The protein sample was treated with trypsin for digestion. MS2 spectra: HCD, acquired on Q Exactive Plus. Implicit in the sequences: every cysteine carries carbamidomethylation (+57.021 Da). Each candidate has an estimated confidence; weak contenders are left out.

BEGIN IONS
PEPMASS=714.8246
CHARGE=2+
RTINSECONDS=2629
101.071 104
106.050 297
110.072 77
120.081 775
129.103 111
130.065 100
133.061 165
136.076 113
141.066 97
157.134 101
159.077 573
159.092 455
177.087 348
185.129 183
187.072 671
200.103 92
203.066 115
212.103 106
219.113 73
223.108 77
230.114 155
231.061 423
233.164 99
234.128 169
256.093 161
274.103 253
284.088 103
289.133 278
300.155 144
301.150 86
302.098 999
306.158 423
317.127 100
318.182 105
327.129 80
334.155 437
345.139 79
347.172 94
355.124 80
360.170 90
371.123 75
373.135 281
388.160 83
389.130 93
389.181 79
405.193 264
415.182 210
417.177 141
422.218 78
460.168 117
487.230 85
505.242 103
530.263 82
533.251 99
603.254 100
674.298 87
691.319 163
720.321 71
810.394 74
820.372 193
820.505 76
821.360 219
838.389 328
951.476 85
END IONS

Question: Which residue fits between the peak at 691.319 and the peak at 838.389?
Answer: The gap comes to 147.070. The residue that fits is phenylalanine (F), residue mass 147.068.

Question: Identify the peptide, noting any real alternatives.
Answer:
- WFAQTGFIADDAS - secure

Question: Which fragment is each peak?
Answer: imm. Q at 101.07; y1 at 106.05; imm. F at 120.08; internal-IA-CO at 157.13; y2-H2O at 159.08; imm. W at 159.09; y2 at 177.09; internal-IA at 185.13; internal-AD at 187.07; internal-AQ at 200.10; internal-DD-CO at 203.07; internal-QT-H2O at 212.10; internal-FA at 219.11; internal-QT at 230.11; internal-DD at 231.06; y3-H2O at 274.10; internal-IAD at 300.16; internal-AQT at 301.15; internal-ADD at 302.10; a2 at 306.16; internal-GFI at 318.18; b2 at 334.16; internal-FAQ at 347.17; internal-ADDA at 373.14; y4-H2O at 389.13; b3 at 405.19; internal-IADD at 415.18; y5-H2O at 460.17; b4 at 533.25; b6-NH3 at 674.30; b6 at 691.32; y7-H2O at 720.32; a7 at 810.39; b7-H2O at 820.37; b7-NH3 at 821.36; b7 at 838.39; b8 at 951.48